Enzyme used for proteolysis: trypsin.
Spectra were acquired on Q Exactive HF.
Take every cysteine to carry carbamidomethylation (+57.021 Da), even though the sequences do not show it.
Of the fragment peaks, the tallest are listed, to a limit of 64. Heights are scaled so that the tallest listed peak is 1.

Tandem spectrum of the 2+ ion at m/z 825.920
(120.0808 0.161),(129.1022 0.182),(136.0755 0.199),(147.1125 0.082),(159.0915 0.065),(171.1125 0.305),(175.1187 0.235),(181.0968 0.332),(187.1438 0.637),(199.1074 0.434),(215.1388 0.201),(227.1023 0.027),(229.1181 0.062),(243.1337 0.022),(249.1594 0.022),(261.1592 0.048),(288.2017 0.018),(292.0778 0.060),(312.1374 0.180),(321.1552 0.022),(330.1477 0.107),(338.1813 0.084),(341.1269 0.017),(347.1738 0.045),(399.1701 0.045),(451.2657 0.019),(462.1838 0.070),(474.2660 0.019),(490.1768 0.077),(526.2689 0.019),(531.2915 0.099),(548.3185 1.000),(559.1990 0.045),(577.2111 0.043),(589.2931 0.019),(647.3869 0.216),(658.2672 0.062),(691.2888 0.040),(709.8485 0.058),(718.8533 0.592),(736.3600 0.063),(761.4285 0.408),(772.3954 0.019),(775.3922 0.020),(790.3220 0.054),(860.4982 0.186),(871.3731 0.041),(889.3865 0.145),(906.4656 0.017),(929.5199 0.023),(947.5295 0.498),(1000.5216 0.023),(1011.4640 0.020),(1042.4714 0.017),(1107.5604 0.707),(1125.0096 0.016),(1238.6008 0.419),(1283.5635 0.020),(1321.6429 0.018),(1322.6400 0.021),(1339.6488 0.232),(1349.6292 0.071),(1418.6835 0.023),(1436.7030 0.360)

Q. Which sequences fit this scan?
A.
1. TLPTMCSVNVPLYR, firm, 99%

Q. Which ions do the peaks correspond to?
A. 136.08 -> imm. Y; 171.11 -> int PT-CO; 175.12 -> y1+; 181.10 -> int PT-H2O; 187.14 -> a2+; 199.11 -> int PT; 215.14 -> b2+; 292.08 -> int MC; 312.14 -> int PTM-H2O; 321.16 -> y2-NH3+; 330.15 -> int PTM; 338.18 -> y2+; 451.27 -> y3+; 474.27 -> y8++; 490.18 -> int PTMC; 526.27 -> b5-H2O+; 531.29 -> y4-NH3+; 548.32 -> y4+; 577.21 -> int PTMCS; 647.39 -> y5+; 709.85 -> y12-H2O++; 718.85 -> y12++; 761.43 -> y6+; 775.39 -> y13++; 860.50 -> y7+; 929.52 -> y8-H2O+; 947.53 -> y8+; 1107.56 -> y9+; 1238.60 -> y10+; 1321.64 -> y11-H2O+; 1322.64 -> y11-H2O+ 13C; 1339.65 -> y11+; 1418.68 -> y12-H2O+; 1436.70 -> y12+

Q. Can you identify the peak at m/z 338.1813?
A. The peak at m/z 338.1813 is y2+: the last 2 residues (YR), charge 1+.

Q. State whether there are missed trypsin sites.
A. Count: 0.

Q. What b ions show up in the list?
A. b2.

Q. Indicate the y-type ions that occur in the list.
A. y1, y2, y3, y4, y5, y6, y7, y8, y9, y10, y11, y12 and y13.